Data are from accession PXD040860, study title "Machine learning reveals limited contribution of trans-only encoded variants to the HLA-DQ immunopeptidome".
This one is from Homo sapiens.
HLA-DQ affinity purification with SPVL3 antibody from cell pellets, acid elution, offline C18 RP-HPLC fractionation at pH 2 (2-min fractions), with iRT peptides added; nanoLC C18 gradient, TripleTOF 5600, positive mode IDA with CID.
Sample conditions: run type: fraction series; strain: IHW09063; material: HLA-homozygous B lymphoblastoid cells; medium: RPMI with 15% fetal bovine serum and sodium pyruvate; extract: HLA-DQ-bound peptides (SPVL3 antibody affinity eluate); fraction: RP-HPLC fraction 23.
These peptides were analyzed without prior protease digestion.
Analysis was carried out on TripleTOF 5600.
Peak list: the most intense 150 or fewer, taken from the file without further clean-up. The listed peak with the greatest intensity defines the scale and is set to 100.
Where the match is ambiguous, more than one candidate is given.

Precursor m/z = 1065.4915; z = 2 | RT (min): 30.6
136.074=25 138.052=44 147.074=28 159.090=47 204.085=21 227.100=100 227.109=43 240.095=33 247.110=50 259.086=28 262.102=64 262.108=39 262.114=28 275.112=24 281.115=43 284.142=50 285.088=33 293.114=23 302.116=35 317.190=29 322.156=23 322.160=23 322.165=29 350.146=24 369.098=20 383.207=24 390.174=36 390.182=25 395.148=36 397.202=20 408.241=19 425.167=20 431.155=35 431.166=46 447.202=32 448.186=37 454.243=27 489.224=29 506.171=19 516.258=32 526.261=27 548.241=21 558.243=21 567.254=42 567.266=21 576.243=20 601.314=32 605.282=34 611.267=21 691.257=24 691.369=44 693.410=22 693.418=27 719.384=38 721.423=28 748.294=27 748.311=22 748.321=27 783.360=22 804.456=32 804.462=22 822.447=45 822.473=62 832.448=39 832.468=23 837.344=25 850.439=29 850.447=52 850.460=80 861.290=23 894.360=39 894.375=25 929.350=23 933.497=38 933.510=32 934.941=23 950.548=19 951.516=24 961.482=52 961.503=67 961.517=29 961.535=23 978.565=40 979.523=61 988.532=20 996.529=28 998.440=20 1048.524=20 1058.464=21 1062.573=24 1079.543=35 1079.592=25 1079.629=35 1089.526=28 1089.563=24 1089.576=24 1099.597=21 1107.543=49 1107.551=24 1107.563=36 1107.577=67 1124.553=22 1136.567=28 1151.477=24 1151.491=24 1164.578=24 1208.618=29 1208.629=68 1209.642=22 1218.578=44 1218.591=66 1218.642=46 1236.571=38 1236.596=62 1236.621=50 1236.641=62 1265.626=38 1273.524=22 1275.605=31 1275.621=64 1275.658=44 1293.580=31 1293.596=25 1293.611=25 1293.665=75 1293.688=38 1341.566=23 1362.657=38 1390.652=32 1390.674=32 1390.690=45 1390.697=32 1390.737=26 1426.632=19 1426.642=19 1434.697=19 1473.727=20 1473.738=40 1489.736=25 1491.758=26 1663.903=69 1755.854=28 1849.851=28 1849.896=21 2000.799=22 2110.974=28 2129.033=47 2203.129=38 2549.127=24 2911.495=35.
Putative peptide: EPRAPWIEQEGPEYWDQ 99%
Modifications: none | Elemental formula: C97H132N24O31 | Mass error: +9.1 ppm | Bonds covered: 12 of 16 | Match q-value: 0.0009 | Protein match: HLA class I histocompatibility antigen, A alpha chain (HLA-A, P04439) | Residues: 70-86 | Species: Homo sapiens | Precursor neutral mass: 2128.968 Da
Peaks accounted for: 136.074 imm. Y, 147.074 y1, 159.090 imm. W, 227.100 b2, 262.102 y2, 383.207 b3, 431.155 y3-17, 448.186 y3, 454.243 b4, 526.261 int. PWIE, 576.243 int. PEYW, 719.384 b6-18, 721.423 int. PRAPWI, 783.360 int. PWIEQE, 822.473 a7, 832.448 b7-18, 837.344 y6, 850.460 b7, 894.360 y7, 934.941 b15^2, 951.516 a8, 961.482 b8-18, 979.523 b8, 1089.526 b9-18, 1107.563 b9, 1151.477 y9, 1208.618 a10, 1218.591 b10-18, 1236.596 b10, 1265.626 a11, 1275.605 b11-18, 1293.611 b11, 1390.674 b12